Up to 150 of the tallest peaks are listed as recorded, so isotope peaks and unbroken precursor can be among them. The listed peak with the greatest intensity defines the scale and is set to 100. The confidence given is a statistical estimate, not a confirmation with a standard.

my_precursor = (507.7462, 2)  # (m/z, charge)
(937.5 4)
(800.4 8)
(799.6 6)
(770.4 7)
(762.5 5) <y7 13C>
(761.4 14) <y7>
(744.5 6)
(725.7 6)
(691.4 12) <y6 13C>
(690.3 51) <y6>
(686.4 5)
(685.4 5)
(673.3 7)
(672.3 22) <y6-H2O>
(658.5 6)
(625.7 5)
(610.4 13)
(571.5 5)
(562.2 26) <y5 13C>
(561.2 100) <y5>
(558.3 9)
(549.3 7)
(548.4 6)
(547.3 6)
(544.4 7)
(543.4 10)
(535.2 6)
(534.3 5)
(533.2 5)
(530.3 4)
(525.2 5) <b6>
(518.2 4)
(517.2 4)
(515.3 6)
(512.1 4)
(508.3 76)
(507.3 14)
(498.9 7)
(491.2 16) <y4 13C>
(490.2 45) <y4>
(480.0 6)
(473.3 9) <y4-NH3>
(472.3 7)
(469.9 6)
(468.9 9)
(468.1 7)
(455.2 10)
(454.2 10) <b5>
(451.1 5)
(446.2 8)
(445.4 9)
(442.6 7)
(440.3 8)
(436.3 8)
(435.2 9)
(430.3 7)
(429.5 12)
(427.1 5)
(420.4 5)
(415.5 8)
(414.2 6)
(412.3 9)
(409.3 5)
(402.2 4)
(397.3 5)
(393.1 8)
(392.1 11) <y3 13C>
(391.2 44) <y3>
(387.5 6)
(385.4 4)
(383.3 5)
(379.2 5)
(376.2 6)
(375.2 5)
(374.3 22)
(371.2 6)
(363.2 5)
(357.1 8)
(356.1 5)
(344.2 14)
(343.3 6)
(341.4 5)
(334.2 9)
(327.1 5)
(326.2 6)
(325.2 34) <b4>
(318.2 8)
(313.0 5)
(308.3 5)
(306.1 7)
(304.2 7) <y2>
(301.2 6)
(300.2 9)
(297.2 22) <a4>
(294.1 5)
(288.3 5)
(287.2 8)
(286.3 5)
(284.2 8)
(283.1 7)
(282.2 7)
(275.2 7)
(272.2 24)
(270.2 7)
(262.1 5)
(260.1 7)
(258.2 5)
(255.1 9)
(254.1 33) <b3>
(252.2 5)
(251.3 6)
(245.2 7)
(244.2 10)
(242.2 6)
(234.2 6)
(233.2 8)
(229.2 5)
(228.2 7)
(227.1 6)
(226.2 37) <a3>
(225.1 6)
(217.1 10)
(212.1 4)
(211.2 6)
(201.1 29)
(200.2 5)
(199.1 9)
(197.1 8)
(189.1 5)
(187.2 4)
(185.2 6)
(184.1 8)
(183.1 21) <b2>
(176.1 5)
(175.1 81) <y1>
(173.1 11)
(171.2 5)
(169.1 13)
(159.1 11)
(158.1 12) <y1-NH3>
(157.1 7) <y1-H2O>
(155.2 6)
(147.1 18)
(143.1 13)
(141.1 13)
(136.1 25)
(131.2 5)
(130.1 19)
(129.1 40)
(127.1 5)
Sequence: (-17.03)-QAAAEAVSER
Reliability: firm
Modified residues: ammonia loss on the N-terminus
Intensity explained: 37%

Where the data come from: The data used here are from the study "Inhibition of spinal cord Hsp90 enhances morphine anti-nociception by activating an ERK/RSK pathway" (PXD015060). The biological source of the sample is Mus musculus. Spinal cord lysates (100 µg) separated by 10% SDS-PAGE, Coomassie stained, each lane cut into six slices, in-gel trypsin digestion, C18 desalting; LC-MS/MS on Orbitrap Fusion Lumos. Sample details: material: spinal cord lysate; extract: SDS-PAGE gel slice, in-gel trypsin digest. The spectra were recorded on Orbitrap Fusion Lumos. Fragment m/z values are accurate only to about 0.5.